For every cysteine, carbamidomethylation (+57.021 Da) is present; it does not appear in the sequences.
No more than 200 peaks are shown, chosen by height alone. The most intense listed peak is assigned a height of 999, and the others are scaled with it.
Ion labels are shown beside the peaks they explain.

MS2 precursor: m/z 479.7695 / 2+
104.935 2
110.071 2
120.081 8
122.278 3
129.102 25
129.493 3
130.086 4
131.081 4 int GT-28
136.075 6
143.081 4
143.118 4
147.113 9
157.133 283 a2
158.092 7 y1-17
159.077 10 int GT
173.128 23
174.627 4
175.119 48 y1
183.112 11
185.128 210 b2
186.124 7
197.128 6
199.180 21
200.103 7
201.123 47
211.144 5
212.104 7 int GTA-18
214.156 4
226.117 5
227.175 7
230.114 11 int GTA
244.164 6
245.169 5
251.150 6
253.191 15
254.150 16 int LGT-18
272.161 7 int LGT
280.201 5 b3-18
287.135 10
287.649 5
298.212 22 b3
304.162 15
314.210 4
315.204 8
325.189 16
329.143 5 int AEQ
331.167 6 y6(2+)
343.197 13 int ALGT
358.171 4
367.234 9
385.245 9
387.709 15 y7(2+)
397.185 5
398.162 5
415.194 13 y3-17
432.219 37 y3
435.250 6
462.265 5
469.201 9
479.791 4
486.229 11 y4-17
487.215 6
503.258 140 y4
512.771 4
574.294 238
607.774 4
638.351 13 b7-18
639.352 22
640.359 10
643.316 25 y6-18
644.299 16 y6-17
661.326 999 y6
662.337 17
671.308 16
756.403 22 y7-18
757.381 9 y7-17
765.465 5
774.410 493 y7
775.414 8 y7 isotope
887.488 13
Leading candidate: LALGTAEQR [firm, 98%]
Formula: C40H71N13O14
Explained intensity: 78%
Cleavages seen: 5 of 8
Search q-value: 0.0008
Source protein: Carabin (TBC1D10C, Q8IV04)
Location: 294-302
Order not fixed by the main ion series: L1-A2, G4-T5, E7-Q8

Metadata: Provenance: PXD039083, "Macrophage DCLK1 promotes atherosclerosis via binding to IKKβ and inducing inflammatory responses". The sample originates from Homo sapiens. The sample: strain: HEK293T; material: cell lysate immunoprecipitate; genotype: Flag-DCLK1 overexpression; extract: co-immunoprecipitation. Digestion enzyme: trypsin. The measurements used Q Exactive Plus as the mass spectrometer and HCD for fragmentation.